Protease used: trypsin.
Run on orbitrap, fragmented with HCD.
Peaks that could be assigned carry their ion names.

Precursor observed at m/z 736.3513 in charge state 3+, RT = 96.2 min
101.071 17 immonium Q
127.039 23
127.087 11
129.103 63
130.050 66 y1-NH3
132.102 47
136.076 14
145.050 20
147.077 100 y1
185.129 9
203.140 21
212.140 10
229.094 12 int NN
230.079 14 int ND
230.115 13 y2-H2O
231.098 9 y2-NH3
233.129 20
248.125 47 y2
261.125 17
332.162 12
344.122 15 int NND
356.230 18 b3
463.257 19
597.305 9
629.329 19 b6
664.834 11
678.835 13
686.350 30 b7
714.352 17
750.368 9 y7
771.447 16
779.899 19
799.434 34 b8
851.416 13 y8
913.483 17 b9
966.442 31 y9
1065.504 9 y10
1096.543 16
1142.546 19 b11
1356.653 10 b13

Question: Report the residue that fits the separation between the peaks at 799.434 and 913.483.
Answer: The residue mass of asparagine (N) is 114.043, which matches the gap of 114.049.

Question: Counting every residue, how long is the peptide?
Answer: 21 amino acid residues.

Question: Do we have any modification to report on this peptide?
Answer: Modifications to report: none.

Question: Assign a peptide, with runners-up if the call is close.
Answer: KVQTGDGINNDVDTKTDGTTQ
Match confidence: 99%

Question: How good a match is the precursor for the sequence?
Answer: Compared with the calculated m/z (736.3523), the error amounts to -1.3 ppm.